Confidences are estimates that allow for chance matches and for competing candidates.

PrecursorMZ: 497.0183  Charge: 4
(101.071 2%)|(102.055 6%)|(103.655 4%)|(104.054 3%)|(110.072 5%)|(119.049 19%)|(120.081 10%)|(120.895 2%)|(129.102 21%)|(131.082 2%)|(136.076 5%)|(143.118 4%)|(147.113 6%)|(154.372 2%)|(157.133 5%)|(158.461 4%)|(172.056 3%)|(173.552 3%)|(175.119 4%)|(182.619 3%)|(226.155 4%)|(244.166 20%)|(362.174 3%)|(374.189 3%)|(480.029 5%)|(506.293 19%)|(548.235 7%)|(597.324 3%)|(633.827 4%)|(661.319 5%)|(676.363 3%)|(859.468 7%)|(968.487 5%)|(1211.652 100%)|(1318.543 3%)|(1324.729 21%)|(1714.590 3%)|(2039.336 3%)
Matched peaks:
147.113 → y1 +K
244.166 → y2 +P
506.293 → y8++
1211.652 → y10 +AE
1324.729 → y11 +I
362.174 → b3 +M(+15.99)TI
548.235 → b5 +GE
661.319 → b6 +I
129.102 → y1-H2O
226.155 → y2-H2O
597.324 → y10-H2O++
102.055 → imm E
104.054 → imm M
110.072 → imm H
136.076 → imm Y
Putative IDs:
1. M(+15.99)TIGEIIAEPLRTYHPK (confidence 90%)
Formula: C89H145N23O26S | Calculated monoisotopic mass: 1984.0452 Da | Precursor error: -0.5 ppm | Share of listed intensity explained: 69% | Bond coverage: 7 of 16 | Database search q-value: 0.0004 | Taxon: Escherichia coli | Neutral mass: 1984.044 Da | Order not fixed by the main ion series: M1-I3, G4-E5, A8-E9, P10-H15

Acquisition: The biological source of the sample is Escherichia coli. Minicells purified and lysed; anti-GFP pull-down of MS2-GFP-bound mRNA-protein complexes; on-bead trypsin digestion, C18 stage tips; nano-UPLC (Easy-nLC1000) 240-min gradient on Q Exactive Plus, HCD; MaxQuant/Perseus analysis. Conditions of this sample: strain: chi1488 (minicell-producing); material: minicells (cell poles); extract: anti-GFP pull-down of MS2-GFP-bound RNA, on-bead tryptic digest. Peptides were generated by digestion with trypsin. Acquisition was done on Q Exactive Plus. Fragment m/z values are singly charged equivalents where a charge could be assigned, and as recorded otherwise.